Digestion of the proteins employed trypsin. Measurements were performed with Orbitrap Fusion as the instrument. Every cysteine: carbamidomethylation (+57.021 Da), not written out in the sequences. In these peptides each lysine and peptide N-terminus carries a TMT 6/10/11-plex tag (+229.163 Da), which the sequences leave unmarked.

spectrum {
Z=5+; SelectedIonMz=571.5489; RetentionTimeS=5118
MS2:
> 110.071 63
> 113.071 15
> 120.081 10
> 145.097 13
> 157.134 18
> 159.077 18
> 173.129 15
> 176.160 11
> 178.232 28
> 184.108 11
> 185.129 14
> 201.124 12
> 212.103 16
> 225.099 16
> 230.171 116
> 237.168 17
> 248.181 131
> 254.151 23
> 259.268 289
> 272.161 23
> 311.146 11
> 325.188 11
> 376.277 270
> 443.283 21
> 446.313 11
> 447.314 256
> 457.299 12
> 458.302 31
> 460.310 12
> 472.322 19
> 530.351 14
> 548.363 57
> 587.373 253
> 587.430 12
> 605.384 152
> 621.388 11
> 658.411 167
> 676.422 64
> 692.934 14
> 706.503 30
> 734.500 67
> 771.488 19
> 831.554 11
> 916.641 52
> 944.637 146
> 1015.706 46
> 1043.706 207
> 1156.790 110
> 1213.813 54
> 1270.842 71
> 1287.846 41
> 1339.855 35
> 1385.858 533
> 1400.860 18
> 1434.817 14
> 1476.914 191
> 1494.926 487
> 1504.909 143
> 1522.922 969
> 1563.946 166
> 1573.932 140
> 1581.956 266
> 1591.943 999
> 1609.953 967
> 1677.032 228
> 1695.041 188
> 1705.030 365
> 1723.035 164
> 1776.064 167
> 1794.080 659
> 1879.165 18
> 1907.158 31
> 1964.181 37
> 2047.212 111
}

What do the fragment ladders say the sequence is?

Precursor record: m/z 571.5489 | charge 5+ | neutral mass 2852.708 Da.

y series, C-terminal end first, starting from the mass of water plus a proton (19.018):
y1 376.277: +357.259 = K(+229.16)
y2 447.314: +71.037 = A
y3 548.363: +101.049 = T
y4 605.384: +57.021 = G
y5 676.422: +71.038 = A
Last y ion to MH+: 2177.29 = an unassigned stretch

The b ions, taken from the N-terminus, build up from a proton (1.007):
b1 587.430: +586.423 = K(+229.16) with the terminal +229.16
b2 734.500: +147.070 = F
b3 831.554: +97.054 = P
b4 944.637: +113.083 = L/I
b5 1043.706: +99.069 = V
b6 1156.790: +113.084 = L/I
b7 1213.813: +57.023 = G
b8 1270.842: +57.029 = G
b9 1385.858: +115.016 = D
b10 1522.922: +137.064 = H
b11 1609.953: +87.031 = S
b12 1723.035: +113.082 = L/I
b13 1794.080: +71.045 = A
b14 1907.158: +113.078 = L/I
b15 1964.181: +57.023 = G

The complement of y 676.422 lies 214.12 from b 1964.181: tentatively L/I + T, order unknown

Reading, N- to C-terminus: KFPLVLGGDHSLALG(214.12 Da)AGTAK (unresolved stretches are given as masses). Any L could be I.

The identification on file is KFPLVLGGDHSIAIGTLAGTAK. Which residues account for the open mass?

214.12 Da is TL, whose residues add up to 214.132.
Whole peptide: calculated 2852.710 Da, measured 2852.708.

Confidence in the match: confident, 99%
Peak identities: y1+ at 376.277; y2+ at 447.314; y3+ at 548.363; y4+ at 605.384; y5+ at 676.422; b1+ at 587.430; b2+ at 734.500; b3+ at 831.554; b4+ at 944.637; b5+ at 1043.706; b6+ at 1156.790; b7+ at 1213.813; b8+ at 1270.842; b9+ at 1385.858; b10+ at 1522.922; b11+ at 1609.953; b12+ at 1723.035; b13+ at 1794.080; b14+ at 1907.158; b15+ at 1964.181; y3-H2O+ at 530.351; y4-H2O+ at 587.373; y5-H2O+ at 658.411; y6-H2O+ at 771.488; b10-H2O+ at 1504.909; b11-H2O+ at 1591.943; b12-H2O+ at 1705.030; b13-H2O+ at 1776.064; b16-H2O+ at 2047.212; a2+ at 706.503; a4+ at 916.641; a5+ at 1015.706; a10+ at 1494.926; a11+ at 1581.956; a12+ at 1695.041; a14+ at 1879.165; int. IA-CO at 157.134; int. GT at 159.077; int. SI-CO at 173.129; int. IA at 185.129; int. SI at 201.124; int. HS at 225.099; int. SIA-H2O at 254.151; int. SIA at 272.161; imm. H at 110.071; imm. F at 120.081; cleaved tag at 230.171